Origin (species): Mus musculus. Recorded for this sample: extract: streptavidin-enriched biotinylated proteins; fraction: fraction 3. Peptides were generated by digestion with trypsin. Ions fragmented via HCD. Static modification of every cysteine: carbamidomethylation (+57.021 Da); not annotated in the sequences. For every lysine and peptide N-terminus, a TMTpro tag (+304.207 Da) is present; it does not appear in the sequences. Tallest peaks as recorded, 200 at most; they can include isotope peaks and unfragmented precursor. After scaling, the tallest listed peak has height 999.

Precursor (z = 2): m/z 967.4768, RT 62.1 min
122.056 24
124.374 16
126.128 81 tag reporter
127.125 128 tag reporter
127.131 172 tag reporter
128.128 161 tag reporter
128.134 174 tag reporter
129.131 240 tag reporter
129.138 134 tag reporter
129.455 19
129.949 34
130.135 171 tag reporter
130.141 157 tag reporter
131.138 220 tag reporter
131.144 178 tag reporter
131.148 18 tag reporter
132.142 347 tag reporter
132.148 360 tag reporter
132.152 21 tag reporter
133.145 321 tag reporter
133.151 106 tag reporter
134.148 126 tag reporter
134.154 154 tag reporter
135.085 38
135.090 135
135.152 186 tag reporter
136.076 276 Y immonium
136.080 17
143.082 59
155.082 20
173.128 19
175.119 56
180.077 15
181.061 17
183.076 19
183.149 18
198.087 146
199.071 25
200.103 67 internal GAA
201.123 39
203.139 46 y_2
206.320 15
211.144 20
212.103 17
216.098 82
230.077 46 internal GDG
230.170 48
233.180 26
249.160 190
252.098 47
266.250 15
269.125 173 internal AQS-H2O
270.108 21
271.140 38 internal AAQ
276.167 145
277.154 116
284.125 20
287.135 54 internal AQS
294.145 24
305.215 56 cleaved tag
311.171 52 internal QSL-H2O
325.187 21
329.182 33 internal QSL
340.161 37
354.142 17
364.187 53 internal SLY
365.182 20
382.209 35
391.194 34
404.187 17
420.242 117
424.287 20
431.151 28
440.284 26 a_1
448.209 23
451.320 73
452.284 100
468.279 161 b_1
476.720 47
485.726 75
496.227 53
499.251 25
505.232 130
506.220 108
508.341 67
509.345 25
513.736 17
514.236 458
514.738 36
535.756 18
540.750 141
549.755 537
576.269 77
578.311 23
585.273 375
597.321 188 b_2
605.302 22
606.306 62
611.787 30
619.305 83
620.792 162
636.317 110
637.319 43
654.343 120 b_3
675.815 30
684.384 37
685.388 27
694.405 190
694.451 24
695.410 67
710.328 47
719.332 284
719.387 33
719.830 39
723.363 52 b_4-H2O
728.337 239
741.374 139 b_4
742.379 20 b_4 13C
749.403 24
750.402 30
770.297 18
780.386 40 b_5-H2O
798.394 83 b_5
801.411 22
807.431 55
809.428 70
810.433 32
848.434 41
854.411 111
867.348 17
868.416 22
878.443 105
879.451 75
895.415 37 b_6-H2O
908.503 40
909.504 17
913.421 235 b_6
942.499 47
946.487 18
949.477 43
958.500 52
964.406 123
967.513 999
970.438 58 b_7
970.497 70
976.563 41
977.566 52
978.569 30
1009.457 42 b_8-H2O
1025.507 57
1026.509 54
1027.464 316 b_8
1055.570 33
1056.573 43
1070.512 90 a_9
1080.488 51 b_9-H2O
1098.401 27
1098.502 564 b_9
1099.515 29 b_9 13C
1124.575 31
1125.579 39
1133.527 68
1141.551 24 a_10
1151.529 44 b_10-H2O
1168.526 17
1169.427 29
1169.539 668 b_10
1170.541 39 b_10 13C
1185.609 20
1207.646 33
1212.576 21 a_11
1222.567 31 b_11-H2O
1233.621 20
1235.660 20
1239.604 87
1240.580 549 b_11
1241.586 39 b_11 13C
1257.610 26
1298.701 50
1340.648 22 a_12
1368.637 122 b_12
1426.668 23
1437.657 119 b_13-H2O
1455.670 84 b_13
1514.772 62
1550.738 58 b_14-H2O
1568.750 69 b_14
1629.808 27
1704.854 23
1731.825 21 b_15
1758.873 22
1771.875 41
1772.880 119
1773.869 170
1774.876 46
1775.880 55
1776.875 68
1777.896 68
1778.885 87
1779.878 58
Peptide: YEGSGDGGAAAQSLYIA (almost certain)
Formula: C78[13C]7H129N19[15N]2O30
Bond coverage: 15 of 16
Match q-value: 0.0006
Protein match: Fructose-bisphosphate aldolase C (Aldoc, P05063)
Organism: Mus musculus
Peptide ends: one end was not made by the enzyme
Order not fixed by the main ion series: I16-A17